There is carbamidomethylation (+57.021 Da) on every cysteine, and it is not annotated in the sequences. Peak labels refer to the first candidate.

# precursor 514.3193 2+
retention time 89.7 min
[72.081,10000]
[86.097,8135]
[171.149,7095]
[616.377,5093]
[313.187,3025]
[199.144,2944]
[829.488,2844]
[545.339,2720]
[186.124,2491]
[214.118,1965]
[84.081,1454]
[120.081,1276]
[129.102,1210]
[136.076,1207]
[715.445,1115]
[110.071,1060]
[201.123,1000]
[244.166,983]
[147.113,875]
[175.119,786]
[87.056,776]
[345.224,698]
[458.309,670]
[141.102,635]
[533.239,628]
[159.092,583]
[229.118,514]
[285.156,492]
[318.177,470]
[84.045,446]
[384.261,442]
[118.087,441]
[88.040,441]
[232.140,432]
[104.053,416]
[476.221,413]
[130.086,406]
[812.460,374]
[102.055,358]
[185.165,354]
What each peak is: 175.12 [y1], 232.14 [y2], 345.22 [y3], 458.31 [y4], 545.34 [y5], 616.38 [y6], 715.45 [y7], 829.49 [y8], 199.14 [b2], 313.19 [b3], 812.46 [y8-NH3], 171.15 [a2], 186.12 [internal-VN-CO], 201.12 [internal-SI], 214.12 [internal-VN], 285.16 [internal-NVA], 72.08 [immonium V], 86.10 [immonium L/I], 87.06 [immonium N]
First choice: VVNVASILGR (highly likely, 90%)
Mods: none | Molecular formula: C45H82N14O13 | Calculated mass: 1026.6186 Da | Precursor mass error: +5.3 ppm | Explained intensity: 78% | Backbone bonds with an ion: 8 of 9 | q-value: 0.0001 | Species: Dicentrarchus labrax | Neutral mass: 1026.624 Da

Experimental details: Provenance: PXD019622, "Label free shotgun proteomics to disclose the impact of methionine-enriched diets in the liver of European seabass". The sample was obtained from Dicentrarchus labrax. Liver protein extracted in urea/thiourea/CHAPS, 2-D cleanup, SP3 preparation, Trypsin/LysC digestion; nanoLC on 50 cm C18 EASY-Spray column coupled to Q Exactive, positive DDA top-10 HCD; TOP3 precursor-intensity label-free quantification. Conditions of this sample: material: liver; time: 85 days of feeding. Enzyme used for proteolysis: trypsin. Source instrument: Q Exactive.